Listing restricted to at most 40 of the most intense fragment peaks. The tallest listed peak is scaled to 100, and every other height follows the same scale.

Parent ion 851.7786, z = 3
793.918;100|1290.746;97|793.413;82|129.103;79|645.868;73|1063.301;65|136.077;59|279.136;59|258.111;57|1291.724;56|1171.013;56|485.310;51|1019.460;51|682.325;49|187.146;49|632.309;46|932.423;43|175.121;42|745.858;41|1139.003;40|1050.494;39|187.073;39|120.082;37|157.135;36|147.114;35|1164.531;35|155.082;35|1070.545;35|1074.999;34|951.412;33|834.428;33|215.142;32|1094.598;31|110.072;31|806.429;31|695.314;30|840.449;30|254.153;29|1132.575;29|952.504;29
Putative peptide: PGVYYDAQGVNVPVMVEHLPLQK (confidence 0.90)
Modifications: none | Calculated mass: 2552.3097 Da | Precursor mass error: +1.7 ppm | Backbone bonds with an ion: 10 of 22 | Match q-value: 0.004 | Measured neutral mass: 2552.314 Da | Peptide ends: one end was not made by the enzyme
Peaks accounted for:
- H immonium, 110.072
- y1-H2O, 129.103
- Y immonium, 136.077
- y1, 147.114
- b2, 155.082
- b3, 254.153
- y4, 485.310
- y11(2+), 645.868
- b6, 695.314
- b9, 951.412
- b10, 1050.494
- y9, 1094.598
- b11, 1164.531
- y11, 1290.746

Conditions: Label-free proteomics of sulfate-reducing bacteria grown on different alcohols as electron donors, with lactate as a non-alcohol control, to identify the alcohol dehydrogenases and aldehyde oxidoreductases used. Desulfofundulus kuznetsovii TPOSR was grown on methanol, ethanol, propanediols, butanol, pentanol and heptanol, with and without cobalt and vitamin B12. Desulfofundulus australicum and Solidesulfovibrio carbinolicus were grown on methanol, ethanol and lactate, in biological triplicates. Sample details: material: cells; genotype: wild type; treatment: electron donor: ethanol; dose: 20 mM; medium: sulfate basal medium with cobalt and vitamin B12; time: mid-exponential phase. Digested with trypsin. Mass spectrometer Orbitrap Exploris 480, fragmentation HCD.